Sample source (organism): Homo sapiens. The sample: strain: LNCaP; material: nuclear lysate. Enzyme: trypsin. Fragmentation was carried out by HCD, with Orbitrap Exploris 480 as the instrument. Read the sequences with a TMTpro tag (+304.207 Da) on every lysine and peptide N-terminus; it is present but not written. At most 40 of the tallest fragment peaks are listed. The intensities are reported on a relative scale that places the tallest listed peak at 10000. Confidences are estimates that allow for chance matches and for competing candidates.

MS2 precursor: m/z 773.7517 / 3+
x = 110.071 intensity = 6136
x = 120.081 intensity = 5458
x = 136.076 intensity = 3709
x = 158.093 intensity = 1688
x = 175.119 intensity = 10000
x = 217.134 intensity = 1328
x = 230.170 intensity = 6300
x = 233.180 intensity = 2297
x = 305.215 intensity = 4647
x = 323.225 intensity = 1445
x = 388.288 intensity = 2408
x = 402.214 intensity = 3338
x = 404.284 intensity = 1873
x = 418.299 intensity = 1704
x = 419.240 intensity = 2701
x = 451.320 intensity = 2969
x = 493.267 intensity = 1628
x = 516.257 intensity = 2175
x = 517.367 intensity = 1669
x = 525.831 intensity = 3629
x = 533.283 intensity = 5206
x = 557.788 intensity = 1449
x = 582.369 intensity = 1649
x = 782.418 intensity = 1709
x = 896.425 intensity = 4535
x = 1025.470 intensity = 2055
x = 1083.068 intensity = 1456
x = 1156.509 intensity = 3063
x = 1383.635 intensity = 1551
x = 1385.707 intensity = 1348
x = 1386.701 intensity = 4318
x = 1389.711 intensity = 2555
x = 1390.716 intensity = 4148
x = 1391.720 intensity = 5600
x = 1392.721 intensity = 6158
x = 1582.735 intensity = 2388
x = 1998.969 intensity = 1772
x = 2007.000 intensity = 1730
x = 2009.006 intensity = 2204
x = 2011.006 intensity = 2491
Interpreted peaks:
- 175.119: y1
- 419.240: y3
- 533.283: y4
- 896.425: y7
- 1025.470: y8
- 1156.509: y9
- 1383.635: y11
- 1582.735: y13
- 525.831: b4(2+)
- 582.369: b5(2+)
- 158.093: y1-NH3
- 402.214: y3-NH3
- 516.257: y4-NH3
- 120.081: imm F
- 305.215: whole tag
Best candidate: KAQNIMESFENPFR (confidence 0.99)
Precursor error: -0.2 ppm | Matched intensity: 43% | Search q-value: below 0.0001 | Protein: Exosome complex component 10 (EXOSC10, Q01780) | Residues: 680-693 | Taxon: Homo sapiens | Measured neutral mass: 2318.233 Da | Residues whose order the peaks leave open: A2-Q3, S8-E10, P12-F13